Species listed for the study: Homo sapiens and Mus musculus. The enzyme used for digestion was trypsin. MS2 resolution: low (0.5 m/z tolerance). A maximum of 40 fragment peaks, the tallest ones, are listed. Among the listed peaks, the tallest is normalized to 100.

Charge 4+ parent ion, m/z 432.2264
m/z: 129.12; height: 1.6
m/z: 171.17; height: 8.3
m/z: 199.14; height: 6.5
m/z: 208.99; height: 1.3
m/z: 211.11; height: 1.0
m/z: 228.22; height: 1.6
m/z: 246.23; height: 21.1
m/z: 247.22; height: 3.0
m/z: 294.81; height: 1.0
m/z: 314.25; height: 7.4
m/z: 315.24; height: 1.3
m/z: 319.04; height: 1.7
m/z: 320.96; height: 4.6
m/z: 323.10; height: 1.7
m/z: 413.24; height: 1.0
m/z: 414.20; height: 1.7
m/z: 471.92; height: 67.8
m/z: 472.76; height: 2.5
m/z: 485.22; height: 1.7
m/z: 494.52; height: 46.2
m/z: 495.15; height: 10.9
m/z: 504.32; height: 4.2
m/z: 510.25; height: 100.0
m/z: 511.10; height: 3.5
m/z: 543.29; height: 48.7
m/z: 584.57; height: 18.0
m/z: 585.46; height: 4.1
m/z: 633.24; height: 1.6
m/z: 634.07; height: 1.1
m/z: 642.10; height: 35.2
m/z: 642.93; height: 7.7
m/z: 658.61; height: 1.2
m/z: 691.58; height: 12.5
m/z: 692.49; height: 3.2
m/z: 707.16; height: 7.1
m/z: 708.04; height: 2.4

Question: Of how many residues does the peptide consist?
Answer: Its length is 14 residues.

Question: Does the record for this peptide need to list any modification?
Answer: Yes. Present: carbamidomethylation on C12.

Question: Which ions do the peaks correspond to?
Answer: 471.92 y3 +C(cam)HR, 543.29 y9++, 584.57 b10++, 472.76 y3 iso1

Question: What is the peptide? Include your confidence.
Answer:
1. YFSSRKLSVVSC(cam)HR [95%]